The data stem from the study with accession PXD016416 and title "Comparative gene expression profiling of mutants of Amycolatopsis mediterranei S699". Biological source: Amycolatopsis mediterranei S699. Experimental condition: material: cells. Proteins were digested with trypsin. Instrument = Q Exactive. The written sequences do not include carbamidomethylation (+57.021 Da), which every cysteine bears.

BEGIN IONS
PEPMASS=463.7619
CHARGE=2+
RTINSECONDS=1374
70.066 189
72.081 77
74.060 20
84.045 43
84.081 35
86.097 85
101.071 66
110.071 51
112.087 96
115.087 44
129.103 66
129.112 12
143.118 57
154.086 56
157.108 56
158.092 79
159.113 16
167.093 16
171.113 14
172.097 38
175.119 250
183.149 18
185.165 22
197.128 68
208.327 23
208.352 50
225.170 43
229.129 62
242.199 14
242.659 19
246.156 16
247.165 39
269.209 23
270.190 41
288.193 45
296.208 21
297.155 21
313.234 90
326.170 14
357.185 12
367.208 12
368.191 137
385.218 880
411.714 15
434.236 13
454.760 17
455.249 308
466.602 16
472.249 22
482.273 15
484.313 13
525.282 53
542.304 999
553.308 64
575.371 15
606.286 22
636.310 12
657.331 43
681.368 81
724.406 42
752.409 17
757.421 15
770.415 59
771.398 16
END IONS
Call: RLDPAQAR, probability 99%
Mods: none; Theoretical neutral mass: 925.5094 Da; Intensity explained: 77%; Backbone bonds with an ion: 7 of 7; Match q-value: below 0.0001; Neutral mass: 925.509 Da; Residues the ladder does not order: none
Peak identities:
| m/z | ion |
|---|---|
| 175.12 | y1 +R |
| 246.16 | y2 +A |
| 542.30 | y5 +PAQ |
| 657.33 | y6 +D |
| 770.42 | y7 +L |
| 270.19 | b2 +RL |
| 385.22 | b3 +D |
| 482.27 | b4 +P |
| 553.31 | b5 +A |
| 681.37 | b6 +Q |
| 752.41 | b7 +A |
| 157.11 | y1-H2O |
| 158.09 | y1-NH3 |
| 229.13 | y2-NH3 |
| 357.19 | y3-NH3 |
| 525.28 | y5-NH3 |
| 367.21 | b3-H2O |
| 368.19 | b3-NH3 |
| 129.11 | a1 |
| 242.20 | a2 |
| 724.41 | a7 |
| 454.76 | prec-H2O++ |
| 455.25 | prec-NH3++ |
| 297.16 | internal PAQ |
| 326.17 | internal LDP |
| 70.07 | imm(P) |
| 84.05 | imm(Q-NH3) |
| 86.10 | imm(L/I) |
| 101.07 | imm(Q) |
| 112.09 | imm(R-NH3) |